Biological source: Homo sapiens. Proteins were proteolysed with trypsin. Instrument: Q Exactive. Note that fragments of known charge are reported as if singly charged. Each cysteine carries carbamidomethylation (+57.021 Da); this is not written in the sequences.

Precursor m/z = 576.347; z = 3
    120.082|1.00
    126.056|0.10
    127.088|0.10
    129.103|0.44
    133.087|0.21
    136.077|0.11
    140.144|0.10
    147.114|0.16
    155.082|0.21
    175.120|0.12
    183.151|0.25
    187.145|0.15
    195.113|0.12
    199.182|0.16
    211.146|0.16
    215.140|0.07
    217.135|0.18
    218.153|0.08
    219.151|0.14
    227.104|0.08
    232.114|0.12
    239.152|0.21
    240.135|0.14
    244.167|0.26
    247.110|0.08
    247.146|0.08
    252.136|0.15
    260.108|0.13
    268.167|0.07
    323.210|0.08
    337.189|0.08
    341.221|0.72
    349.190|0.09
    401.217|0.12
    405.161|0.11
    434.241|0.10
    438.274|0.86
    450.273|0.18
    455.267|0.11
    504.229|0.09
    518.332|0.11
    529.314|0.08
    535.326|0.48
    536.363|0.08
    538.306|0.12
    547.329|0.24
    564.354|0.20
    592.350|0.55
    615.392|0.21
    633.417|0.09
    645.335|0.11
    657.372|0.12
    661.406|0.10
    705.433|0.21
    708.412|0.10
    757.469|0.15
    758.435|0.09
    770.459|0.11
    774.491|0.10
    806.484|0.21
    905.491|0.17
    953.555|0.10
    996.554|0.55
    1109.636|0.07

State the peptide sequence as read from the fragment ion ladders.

The 3+ precursor ion, m/z 576.347, has neutral mass 1726.019 Da.

Start at 19.018 (water plus a proton) and follow the y series from the C-terminus:
y1 147.114: +128.096 = K
y2 244.167: +97.053 = P
y3 341.221: +97.054 = P
y4 438.274: +97.053 = P
y5 535.326: +97.052 = P
y6 592.350: +57.024 = G
y7 705.433: +113.083 = L/I
y8 806.484: +101.051 = T
y9 953.555: +147.071 = F
How far from the last y ion to MH+? 773.47 = a gap of unknown composition

b ions, from the N-terminus, starting at a proton (1.007):
b? 564.354: +563.347 = a gap of unknown composition
b? 661.406: +97.052 = P
b? 774.491: +113.085 = L/I

So far the sequence reads [gap 563.347]PLFTLGPPPPK, with masses in place of the unread parts. I and L are not distinguished.

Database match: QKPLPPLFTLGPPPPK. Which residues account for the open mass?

- QKPLP: calculated 563.343, observed 563.347
Peptide mass: 1726.018 Da (calculated).

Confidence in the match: secure, 99%
Explained peaks: immonium F 120.082, y4 438.274, y3 341.221, y6 592.350, y5 535.326, y1-18 129.103, y2 244.167, int PL-28 183.151, b5-17 547.329, b2-18 239.152, int GP 155.082, y8 806.484, y7 705.433, b5 564.354, b4-17 450.273, y1 147.114, int PL 211.146, int TL-28 187.145, int GPP 252.136, b7-17 757.469, b2-17 240.135, int PP 195.113, int PPLF 455.267, b7 774.491, b6 661.406, y9 953.555, int GP-28 127.088, int GPPP 349.190, y3-18 323.210, b3-17 337.189, y5^2 268.167, int TL 215.140